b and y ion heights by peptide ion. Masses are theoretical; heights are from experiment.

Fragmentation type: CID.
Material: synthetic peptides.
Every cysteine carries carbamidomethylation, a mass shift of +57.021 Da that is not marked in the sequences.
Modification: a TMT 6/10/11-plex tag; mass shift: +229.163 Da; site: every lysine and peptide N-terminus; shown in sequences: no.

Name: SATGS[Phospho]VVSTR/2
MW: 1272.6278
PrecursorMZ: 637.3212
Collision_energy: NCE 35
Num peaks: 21
276.17 12 y2
317.20 9 b1
363.20 65 y3
364.67 16 y6 2+
388.24 18 b2
393.18 5 y7 2+
443.71 9 y8 2+
462.27 40 y4
479.22 5 y9 2+
489.29 27 b3
546.31 27 b4
561.34 100 y5
713.31 7 b5
728.33 19 y6
785.36 5 y7
812.38 4 b6
886.40 8 y8
911.44 56 b7
957.44 5 y9
998.48 3 b8
1099.52 30 b9

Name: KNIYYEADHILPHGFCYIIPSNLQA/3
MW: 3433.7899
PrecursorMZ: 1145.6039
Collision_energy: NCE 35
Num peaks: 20
629.33 11 y6
728.40 5 b8 2+
742.41 3 y7
796.93 5 b9 2+
853.47 4 b10 2+
910.01 11 b11 2+
1018.56 1 y9
1027.07 3 b13 2+
1055.58 2 b14 2+
1129.11 1 b15 2+
1269.72 1 b6
1290.66 4 b17 2+
1347.20 27 b18 2+
1382.68 2 y12
1403.74 100 b19 2+
1455.79 4 b8
1609.35 2 b23 2+
1616.79 2 y14
1705.93 2 b10
1819.02 4 b11

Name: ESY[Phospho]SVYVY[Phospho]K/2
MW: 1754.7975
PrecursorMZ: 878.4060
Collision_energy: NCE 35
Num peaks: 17
359.21 36 b1
376.28 49 y1
446.24 12 b2
619.31 100 y2
655.79 2 y7 2+
689.27 16 b3
699.30 5 y8 2+
718.37 71 y3
776.31 27 b4
881.44 15 y4
980.51 25 y5
1038.44 60 b6
1067.54 37 y6
1137.51 71 b7
1310.57 9 y7
1380.54 25 b8
1397.60 36 y8

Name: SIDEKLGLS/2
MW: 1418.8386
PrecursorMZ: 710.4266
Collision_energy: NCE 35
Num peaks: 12
317.20 5 b1
430.29 8 b2
516.31 22 b5 2+
545.31 55 b3
572.85 23 b6 2+
601.36 58 b7 2+
657.91 100 b8 2+
674.36 11 b4
746.50 12 y5
875.54 45 y6
990.57 8 y7
1103.65 5 y8

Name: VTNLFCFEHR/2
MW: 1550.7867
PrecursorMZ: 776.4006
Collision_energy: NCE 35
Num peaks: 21
312.18 43 y2
329.24 27 b1
430.29 17 b2
441.22 4 y3
448.20 1 y6 2+
504.74 10 y7 2+
544.33 26 b3
588.29 6 y4
612.28 9 y9 2+
657.41 33 b4
689.34 53 b9 2+
748.32 60 y5
804.48 27 b5
895.39 37 y6
964.51 19 b6
1008.47 19 y7
1111.58 21 b7
1122.51 20 y8
1223.56 70 y9
1240.62 100 b8
1377.68 47 b9

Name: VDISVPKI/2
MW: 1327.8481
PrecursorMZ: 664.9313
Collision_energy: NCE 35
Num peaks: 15
329.24 11 b1
386.76 3 y5 2+
443.30 5 y6 2+
444.27 70 b2
489.36 3 y2
557.35 17 b3
586.41 100 y3
599.38 32 b7 2+
644.38 26 b4
685.48 12 y4
743.45 36 b5
772.51 27 y5
840.50 1 b6
885.60 43 y6
1000.62 21 y7

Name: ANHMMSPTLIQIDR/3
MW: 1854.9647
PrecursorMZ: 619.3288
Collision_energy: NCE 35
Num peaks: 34
276.66 47 b3 2+
290.15 5 y2
301.21 2 b1
322.69 3 y5 2+
342.18 80 b4 2+
403.23 9 y3
407.70 50 b5 2+
415.25 22 b2
429.76 3 y7 2+
451.21 66 b6 2+
478.28 58 y8 2+
499.74 6 b7 2+
521.80 11 y9 2+
531.29 27 y4
550.26 14 b8 2+
552.31 100 b3
606.81 35 b9 2+
644.37 51 y5
652.84 7 y11 2+
663.35 18 b10 2+
683.35 13 b4
721.37 8 y12 2+
727.38 17 b11 2+
757.46 16 y6
778.39 4 y13 2+
783.92 11 b12 2+
814.39 14 b5
841.43 18 b13 2+
858.50 18 y7
901.42 28 b6
955.56 80 y8
1042.59 61 y9
1173.63 33 y10
1304.67 2 y11

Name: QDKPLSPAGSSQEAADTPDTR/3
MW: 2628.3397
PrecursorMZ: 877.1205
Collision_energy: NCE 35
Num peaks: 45
276.17 22 y2
358.23 3 b1
415.76 9 b3 2+
464.29 3 b4 2+
473.26 27 b2
488.25 5 y4
520.83 11 b5 2+
564.34 16 b6 2+
589.29 49 y5
612.87 2 b7 2+
639.28 1 y12 2+
648.39 6 b8 2+
676.90 6 b9 2+
703.31 1 y14 2+
704.32 5 y6
720.42 6 b10 2+
751.84 6 y15 2+
763.93 5 b11 2+
775.36 7 y7
795.36 3 y16 2+
827.96 13 b12 2+
830.51 8 b3
846.40 13 y8
892.48 16 b13 2+
900.42 1 y18 2+
927.57 15 b4
963.52 11 b15 2+
975.44 4 y9
1021.03 100 b16 2+
1040.65 6 b5
1071.56 10 b17 2+
1079.05 26 y19 2+
1103.50 2 y10
1127.68 9 b6
1136.57 2 y20 2+
1177.60 71 b19 2+
1190.53 4 y11
1228.12 4 b20 2+
1277.56 2 y12
1295.77 2 b8
1334.58 4 y13
1352.79 1 b9
1502.67 6 y15
1589.70 2 y16
1799.84 1 y18

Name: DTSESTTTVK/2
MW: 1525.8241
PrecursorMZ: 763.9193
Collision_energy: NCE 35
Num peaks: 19
345.20 33 b1
376.28 100 y1
446.24 19 b2
475.34 33 y2
497.78 2 y7 2+
533.28 29 b3
576.39 60 y3
662.32 57 b4
677.44 55 y4
749.35 62 b5
778.49 24 y5
850.40 17 b6
865.52 57 y6
951.45 17 b7
994.56 21 y7
1052.49 26 b8
1081.59 29 y8
1151.56 29 b9
1182.64 38 y9

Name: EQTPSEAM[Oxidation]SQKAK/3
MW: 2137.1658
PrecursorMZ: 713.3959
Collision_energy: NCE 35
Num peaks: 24
359.21 44 b1
376.28 40 y1
402.79 18 y3 2+
447.31 49 y2
466.82 22 y4 2+
487.27 47 b2
510.33 47 y5 2+
583.85 9 y6 2+
588.32 100 b3
619.37 51 y7 2+
683.89 13 y8 2+
772.40 20 b5
775.93 78 y10 2+
804.57 27 y3
826.46 29 y11 2+
846.44 44 b11 2+
881.96 60 b12 2+
890.49 42 y12 2+
901.45 53 b6
932.63 9 y4
972.48 24 b7
1019.66 20 y5
1119.52 2 b8
1206.55 2 b9

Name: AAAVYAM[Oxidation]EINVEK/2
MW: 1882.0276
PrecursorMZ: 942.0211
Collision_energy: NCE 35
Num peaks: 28
301.21 9 b1
372.24 54 b2
376.28 38 y1
443.28 60 b3
480.78 2 y6 2+
505.32 54 y2
542.35 100 b4
604.39 33 y3
671.35 2 y9 2+
705.41 85 b5
718.43 80 y4
720.88 5 y10 2+
776.45 70 b6
791.92 8 y12 2+
831.51 55 y5
923.49 47 b7
960.56 39 y6
1052.53 20 b8
1107.59 27 y7
1165.61 27 b9
1178.63 35 y8
1279.66 15 b10
1341.69 49 y9
1378.72 30 b11
1440.76 13 y10
1507.77 24 b12
1511.80 11 y11
1582.83 11 y12

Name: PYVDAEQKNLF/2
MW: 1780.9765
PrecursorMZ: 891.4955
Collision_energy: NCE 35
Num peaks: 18
490.29 16 b2
589.35 16 b3
597.32 1 y8 2+
695.39 26 b8 2+
704.38 100 b4
750.47 12 y4
752.41 72 b9 2+
775.42 12 b5
808.96 86 b10 2+
878.53 14 y5
904.46 17 b6
1007.57 10 y6
1032.52 11 b7
1078.61 89 y7
1193.64 33 y8
1292.70 13 y9
1389.78 1 b8
1455.77 6 y10

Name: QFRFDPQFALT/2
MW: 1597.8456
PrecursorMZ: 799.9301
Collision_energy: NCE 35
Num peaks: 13
451.26 1 y4
462.25 36 b5 2+
574.81 10 b7 2+
648.34 19 b8 2+
661.40 2 b3
676.37 52 y6
683.86 36 b9 2+
740.40 33 b10 2+
808.47 3 b4
923.49 100 b5
1148.60 3 b7
1295.67 1 b8
1366.71 2 b9

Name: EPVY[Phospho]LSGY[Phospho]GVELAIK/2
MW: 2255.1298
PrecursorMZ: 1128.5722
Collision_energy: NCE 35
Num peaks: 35
359.21 78 b1
376.28 100 y1
456.27 8 b2
479.81 2 y7 2+
489.36 67 y2
555.33 43 b3
560.40 57 y3
601.33 4 y8 2+
629.84 3 y9 2+
673.48 57 y4
729.89 5 y11 2+
798.36 60 b4
802.52 43 y5
851.41 8 y12 2+
900.94 24 y13 2+
901.59 20 y6
911.45 75 b5
949.47 37 y14 2+
958.61 58 y7
998.48 32 b6
1055.50 20 b7
1201.64 16 y8
1258.66 44 y9
1298.53 35 b8
1345.70 70 y10
1355.55 10 b9
1454.62 37 b10
1458.78 51 y11
1583.66 32 b11
1696.75 41 b12
1701.81 26 y12
1767.78 28 b13
1800.88 38 y13
1880.87 68 b14
1897.93 98 y14